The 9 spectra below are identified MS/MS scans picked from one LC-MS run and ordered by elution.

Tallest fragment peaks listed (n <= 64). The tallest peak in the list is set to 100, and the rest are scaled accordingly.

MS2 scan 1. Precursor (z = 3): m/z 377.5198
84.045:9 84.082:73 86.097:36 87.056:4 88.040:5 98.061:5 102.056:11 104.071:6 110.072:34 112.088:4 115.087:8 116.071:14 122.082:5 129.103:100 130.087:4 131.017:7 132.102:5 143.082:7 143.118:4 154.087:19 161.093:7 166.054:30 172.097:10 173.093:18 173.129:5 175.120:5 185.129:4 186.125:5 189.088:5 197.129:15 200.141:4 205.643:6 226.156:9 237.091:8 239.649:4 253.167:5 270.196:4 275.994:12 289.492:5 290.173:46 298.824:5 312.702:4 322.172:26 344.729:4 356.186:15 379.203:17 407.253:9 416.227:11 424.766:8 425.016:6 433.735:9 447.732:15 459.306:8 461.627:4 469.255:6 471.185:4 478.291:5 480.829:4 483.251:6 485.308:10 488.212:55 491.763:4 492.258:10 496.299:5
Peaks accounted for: 166.054 y1 +M[+15.9949] | 237.091 y2 +A | 322.172 y5^2+ +LRH | 488.212 b4 | 379.203 b6^2+ +LR | 447.732 b7^2+ +H | 483.251 b8^2+ +A | 173.093 y2-64 | 290.173 y5-64^2+ | 471.185 b4-17 | 356.186 precursor-64^3+ | 407.253 LRH internal | 478.291 LRHA internal | 84.045 imm(E-18) | 86.097 imm(L/I) | 88.040 imm(D) | 102.056 imm(E) | 110.072 imm(H) | 112.088 imm(R-17)
Peptide: RESDLRHAM[+15.9949] (99%)
Modifications: oxidation on M9
Intensity explained: 43%
Protein: Ribonuclease 3 (DROSHA, Q9NRR4)

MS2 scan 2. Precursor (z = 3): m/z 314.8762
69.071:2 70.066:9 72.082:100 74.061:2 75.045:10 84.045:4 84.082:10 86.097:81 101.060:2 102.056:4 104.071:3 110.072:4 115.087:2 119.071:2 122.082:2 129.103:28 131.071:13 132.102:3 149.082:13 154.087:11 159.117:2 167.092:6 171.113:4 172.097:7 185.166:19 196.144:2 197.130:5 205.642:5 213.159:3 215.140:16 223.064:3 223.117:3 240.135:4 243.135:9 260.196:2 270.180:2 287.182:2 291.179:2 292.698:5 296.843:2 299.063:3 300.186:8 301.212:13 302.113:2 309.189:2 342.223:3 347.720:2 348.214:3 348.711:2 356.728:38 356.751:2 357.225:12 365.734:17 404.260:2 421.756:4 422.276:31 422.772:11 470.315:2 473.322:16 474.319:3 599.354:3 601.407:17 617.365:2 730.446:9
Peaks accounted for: 132.102 y1 +L | 260.196 y2 +K | 473.322 y4 +GR | 601.407 y5 +K | 301.212 y5^2+ | 730.446 y6 +E | 365.734 y6^2+ | 422.276 y7^2+ +I | 213.159 b2 +VI | 292.698 y5-17^2+ | 356.728 y6-18^2+ | 357.225 y6-17^2+ | 185.166 a2 | 215.140 IE-28 internal | 243.135 IE internal | 342.223 KGR internal | 72.082 imm(V) | 84.045 imm(E-18) | 84.082 imm(K-17) | 86.097 imm(L/I) | 102.056 imm(E)
Peptide: VIEKGRKL (90%)
Modifications: none
Intensity explained: 67%

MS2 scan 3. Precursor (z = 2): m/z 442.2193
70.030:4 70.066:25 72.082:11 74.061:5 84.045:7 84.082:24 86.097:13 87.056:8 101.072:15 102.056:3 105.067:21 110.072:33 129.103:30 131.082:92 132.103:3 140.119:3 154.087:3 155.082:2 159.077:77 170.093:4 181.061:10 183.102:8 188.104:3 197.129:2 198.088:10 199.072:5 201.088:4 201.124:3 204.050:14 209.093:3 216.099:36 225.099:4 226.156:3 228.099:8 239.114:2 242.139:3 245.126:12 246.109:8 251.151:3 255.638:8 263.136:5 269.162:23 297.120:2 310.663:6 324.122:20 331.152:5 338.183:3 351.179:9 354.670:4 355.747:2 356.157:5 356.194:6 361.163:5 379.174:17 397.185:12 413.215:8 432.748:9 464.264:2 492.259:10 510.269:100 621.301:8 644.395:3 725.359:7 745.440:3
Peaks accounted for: 132.103 y1 +L | 269.162 y2 +H | 356.194 y3 +S | 413.215 y4 +G | 510.269 y5 +P | 255.638 y5^2+ | 725.359 y7 +SQ | 159.077 b2 +SA | 246.109 b3 +S | 251.151 y2-18 | 338.183 y3-18 | 492.259 y5-18 | 621.301 y6-17 | 310.663 y6-18^2+ | 354.670 y7-17^2+ | 228.099 b3-18 | 356.157 b4-18 | 131.082 a2 | 155.082 PG internal | 188.104 SQ-28 internal | 198.088 SQ-18 internal | 216.099 SQ internal | 225.099 SH internal | 379.174 PGSH internal | 70.066 imm(P) | 84.045 imm(Q-17) | 86.097 imm(L/I) | 101.072 imm(Q) | 110.072 imm(H)
Peptide: SASQPGSHL (99%)
Modifications: none
Intensity explained: 68%
Protein: Transcriptional activator MN1 (MN1, Q10571)

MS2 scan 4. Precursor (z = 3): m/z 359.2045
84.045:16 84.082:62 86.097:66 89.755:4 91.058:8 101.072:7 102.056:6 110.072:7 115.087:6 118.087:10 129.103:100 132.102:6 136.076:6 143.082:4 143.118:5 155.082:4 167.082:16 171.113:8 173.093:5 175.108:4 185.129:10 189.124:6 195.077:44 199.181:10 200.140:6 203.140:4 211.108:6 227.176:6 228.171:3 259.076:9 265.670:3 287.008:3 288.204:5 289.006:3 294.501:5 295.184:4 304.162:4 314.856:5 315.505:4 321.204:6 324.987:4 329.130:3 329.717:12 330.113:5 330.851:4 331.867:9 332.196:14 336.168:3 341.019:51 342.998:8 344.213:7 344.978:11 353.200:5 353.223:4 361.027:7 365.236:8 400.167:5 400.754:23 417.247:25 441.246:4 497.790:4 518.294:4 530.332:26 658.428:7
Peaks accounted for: 132.102 y1 +L | 288.204 y2 +R | 417.247 y3 +E | 530.332 y4 +L | 265.670 y4^2+ | 658.428 y5 +K | 329.717 y5^2+ | 365.236 y6^2+ +A | 400.754 y7^2+ +A | 321.204 y5-17^2+ | 259.076 b2-17 | 329.130 b3-18 | 330.113 b3-17 | 400.167 b4-18 | 101.072 a1 | 353.200 precursor-18^3+ | 84.045 imm(E-18) | 84.082 imm(K-17) | 86.097 imm(L/I) | 102.056 imm(E)
Peptide: QM[+15.9949]AAKLERL (99%)
Modifications: oxidation on M2
Intensity explained: 41%
Protein: Stathmin (STMN1, P16949)

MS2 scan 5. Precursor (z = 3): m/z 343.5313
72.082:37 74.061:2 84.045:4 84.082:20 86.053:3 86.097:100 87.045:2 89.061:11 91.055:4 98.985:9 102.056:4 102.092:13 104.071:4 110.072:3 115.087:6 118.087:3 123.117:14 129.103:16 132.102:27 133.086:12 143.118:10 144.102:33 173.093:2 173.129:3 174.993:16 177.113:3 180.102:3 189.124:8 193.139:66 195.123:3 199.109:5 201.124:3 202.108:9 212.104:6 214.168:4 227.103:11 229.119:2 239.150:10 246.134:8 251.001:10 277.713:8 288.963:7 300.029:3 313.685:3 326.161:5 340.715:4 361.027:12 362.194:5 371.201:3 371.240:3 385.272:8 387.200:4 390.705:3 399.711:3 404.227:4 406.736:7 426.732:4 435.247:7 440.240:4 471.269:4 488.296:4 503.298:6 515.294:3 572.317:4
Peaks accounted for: 132.102 y1 +L | 189.124 y2 +G | 387.200 b3 +RET | 515.294 b4 +K | 371.201 b6^2+ +PE | 362.194 b6-18^2+ | 440.240 b8-18^2+ | 72.082 imm(V) | 74.061 imm(T) | 84.045 imm(E-18) | 84.082 imm(K-17) | 86.097 imm(L/I) | 102.056 imm(E)
Peptide: RETKPEVGL (95%)
Modifications: none
Intensity explained: 35%
Protein: Unconventional myosin-IXa (MYO9A, B2RTY4)

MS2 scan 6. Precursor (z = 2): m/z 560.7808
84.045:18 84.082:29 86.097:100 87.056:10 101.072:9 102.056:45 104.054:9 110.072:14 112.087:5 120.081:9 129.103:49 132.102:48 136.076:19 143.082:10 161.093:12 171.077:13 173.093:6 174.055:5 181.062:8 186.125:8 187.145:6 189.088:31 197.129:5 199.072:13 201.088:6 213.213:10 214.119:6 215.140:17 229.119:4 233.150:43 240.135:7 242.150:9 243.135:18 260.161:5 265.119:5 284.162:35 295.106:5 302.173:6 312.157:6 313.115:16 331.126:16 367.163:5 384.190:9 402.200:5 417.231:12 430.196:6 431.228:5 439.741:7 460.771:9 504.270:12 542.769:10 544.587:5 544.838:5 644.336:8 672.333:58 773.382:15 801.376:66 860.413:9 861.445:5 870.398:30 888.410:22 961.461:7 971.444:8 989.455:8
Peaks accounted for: 132.102 y1 +L | 233.150 y2 +T | 672.333 b6 | 801.376 b7 +E | 888.410 b8 +S | 989.455 b9 +T | 215.140 y2-18 | 302.173 y3-18 | 870.398 b8-18 | 971.444 b9-18 | 644.336 a6 | 773.382 a7 | 860.413 a8 | 961.461 a9 | 161.093 ST-28 internal | 171.077 ST-18 internal | 189.088 ST internal | 243.135 EL internal | 84.045 imm(E-18) | 86.097 imm(L/I) | 102.056 imm(E) | 112.087 imm(R-17)
Peptide: RESGELESTL (99%)
Modifications: none
Intensity explained: 57%
Protein: Eukaryotic translation initiation factor 2-alpha kinase 1 (EIF2AK1, Q9BQI3)

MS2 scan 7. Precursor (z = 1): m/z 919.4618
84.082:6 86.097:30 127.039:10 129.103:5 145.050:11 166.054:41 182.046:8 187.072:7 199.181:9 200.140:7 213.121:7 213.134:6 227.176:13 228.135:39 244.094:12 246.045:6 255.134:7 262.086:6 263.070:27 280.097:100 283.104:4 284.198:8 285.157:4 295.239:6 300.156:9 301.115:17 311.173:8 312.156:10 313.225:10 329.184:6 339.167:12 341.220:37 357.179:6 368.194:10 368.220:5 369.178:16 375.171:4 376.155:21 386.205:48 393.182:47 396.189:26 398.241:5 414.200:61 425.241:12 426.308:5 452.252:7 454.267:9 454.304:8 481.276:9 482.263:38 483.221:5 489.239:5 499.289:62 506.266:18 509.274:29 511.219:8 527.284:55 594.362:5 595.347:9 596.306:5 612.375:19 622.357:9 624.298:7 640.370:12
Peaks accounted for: 166.054 y1 +M[+15.9949] | 280.097 y2 +N | 393.182 y3 +I | 506.266 y4 +I | 187.072 b2 +GE | 244.094 b3 +G | 301.115 b4 +G | 414.200 b5 +I | 527.284 b6 +I | 640.370 b7 +I | 262.086 y2-18 | 329.184 y3-64 | 375.171 y3-18 | 489.239 y4-17 | 283.104 b4-18 | 396.189 b5-18 | 509.274 b6-18 | 622.357 b7-18 | 386.205 a5 | 499.289 a6 | 612.375 a7 | 199.181 II-28 internal | 200.140 IN-28 internal | 227.176 II internal | 228.135 IN internal | 284.198 GII internal | 341.220 IIN internal | 357.179 EGGI internal | 454.304 IIIN internal | 86.097 imm(L/I)
Peptide: GEGGIIINM[+15.9949] (99%)
Modifications: oxidation on M9
Intensity explained: 70%
Protein: 15-hydroxyprostaglandin dehydrogenase [NAD(+)] (HPGD, P15428)

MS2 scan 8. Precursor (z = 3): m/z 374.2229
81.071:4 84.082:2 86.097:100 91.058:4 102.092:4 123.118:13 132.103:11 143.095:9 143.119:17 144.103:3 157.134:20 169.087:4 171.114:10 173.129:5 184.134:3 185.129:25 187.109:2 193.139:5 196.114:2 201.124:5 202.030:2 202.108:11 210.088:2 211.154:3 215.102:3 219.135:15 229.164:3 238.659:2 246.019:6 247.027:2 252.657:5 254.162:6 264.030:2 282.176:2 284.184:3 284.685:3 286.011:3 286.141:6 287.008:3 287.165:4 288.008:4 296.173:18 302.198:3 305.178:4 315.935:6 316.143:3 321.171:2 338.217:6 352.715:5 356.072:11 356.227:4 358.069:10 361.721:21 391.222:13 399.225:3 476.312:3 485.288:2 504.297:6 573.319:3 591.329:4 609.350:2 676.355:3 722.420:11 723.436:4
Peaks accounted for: 132.103 y1 +L | 219.135 y2 +S | 361.721 y6^2+ | 185.129 b2 +IA | 399.225 b4 +VD | 201.124 y2-18 | 352.715 y6-18^2+ | 157.134 a2 | 143.119 AV-28 internal | 171.114 AV internal | 187.109 VD-28 internal | 215.102 VD internal | 254.162 PR internal | 286.141 AVD internal | 391.222 PRH internal | 86.097 imm(L/I)
Peptide: IAVDPRHLSL (90%)
Modifications: none
Intensity explained: 54%
Protein: DNA-directed RNA polymerase I subunit RPA1 (POLR1A, O95602)

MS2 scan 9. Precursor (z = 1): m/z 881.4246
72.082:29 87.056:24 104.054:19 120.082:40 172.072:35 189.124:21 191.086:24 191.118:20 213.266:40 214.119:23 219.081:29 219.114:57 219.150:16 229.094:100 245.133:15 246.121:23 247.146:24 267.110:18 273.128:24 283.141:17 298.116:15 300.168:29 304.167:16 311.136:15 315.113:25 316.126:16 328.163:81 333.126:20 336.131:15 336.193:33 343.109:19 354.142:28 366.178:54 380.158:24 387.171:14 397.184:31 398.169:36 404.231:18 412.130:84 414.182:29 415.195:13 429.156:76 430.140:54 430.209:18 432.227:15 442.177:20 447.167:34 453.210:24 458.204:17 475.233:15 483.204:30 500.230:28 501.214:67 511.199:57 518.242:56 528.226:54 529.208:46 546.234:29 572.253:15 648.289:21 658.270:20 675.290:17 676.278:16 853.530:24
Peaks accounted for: 189.124 y2 +AV | 336.193 y3 +F | 219.081 b2 +SM | 333.126 b3 +N | 447.167 b5 +GG | 546.234 b6 +V | 429.156 b5-18 | 430.140 b5-17 | 528.226 b6-18 | 529.208 b6-17 | 675.290 b7-18 | 676.278 b7-17 | 191.086 a2 | 518.242 a6 | 214.119 GGV internal | 229.094 NGG internal | 304.167 GVF internal | 328.163 NGGV internal | 72.082 imm(V) | 87.056 imm(N) | 104.054 imm(M) | 120.082 imm(F)
Peptide: SMNGGVFAV (99%)
Modifications: none
Intensity explained: 43%
Protein: Cystine/glutamate transporter (SLC7A11, Q9UPY5)

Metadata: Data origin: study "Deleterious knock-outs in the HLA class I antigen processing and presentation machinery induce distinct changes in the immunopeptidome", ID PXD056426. The sample was sourced from Homo sapiens. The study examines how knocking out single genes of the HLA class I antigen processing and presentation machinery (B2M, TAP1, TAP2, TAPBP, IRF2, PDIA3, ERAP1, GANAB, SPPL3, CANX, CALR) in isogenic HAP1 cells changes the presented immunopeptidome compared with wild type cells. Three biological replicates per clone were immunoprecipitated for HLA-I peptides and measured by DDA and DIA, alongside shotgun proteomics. Recorded for this sample: strain: HAP1; material: cultured cells; extract: HLA class I immunopeptides (W6/32 immunoprecipitation). A protease was not used on the sample before the peptides were measured. Run on Q Exactive HF, fragmented with HCD.